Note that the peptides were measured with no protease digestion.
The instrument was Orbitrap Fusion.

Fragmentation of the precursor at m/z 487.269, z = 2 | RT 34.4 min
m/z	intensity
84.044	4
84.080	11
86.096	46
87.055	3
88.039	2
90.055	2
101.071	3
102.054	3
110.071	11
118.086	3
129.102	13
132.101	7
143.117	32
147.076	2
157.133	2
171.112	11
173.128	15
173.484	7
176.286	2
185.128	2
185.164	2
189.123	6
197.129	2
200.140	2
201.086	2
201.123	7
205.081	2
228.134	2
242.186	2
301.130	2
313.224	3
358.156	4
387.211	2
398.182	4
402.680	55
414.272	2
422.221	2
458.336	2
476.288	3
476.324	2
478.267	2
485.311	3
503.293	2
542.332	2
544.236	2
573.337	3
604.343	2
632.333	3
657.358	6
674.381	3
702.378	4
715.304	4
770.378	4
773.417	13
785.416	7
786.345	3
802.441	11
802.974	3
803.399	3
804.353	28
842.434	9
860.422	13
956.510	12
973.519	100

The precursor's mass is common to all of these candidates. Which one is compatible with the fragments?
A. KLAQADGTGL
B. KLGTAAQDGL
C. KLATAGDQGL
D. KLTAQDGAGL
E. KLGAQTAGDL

The peptide is KLATAGDQGL (C).

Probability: 0.99
Labelled peaks: [(86.096, "imm. L/I"), (84.080, "imm. K-NH3"), (171.112, "y2-H2O"), (842.434, "b9"), (785.416, "b8"), (132.101, "y1"), (189.123, "y2"), (657.358, "b7"), (84.044, "imm. Q-NH3"), (101.071, "imm. Q"), (313.224, "b3"), (485.311, "b5"), (414.272, "b4"), (542.332, "b6"), (88.039, "imm. D"), (478.267, "precursor-H2O 2+"), (242.186, "b2")]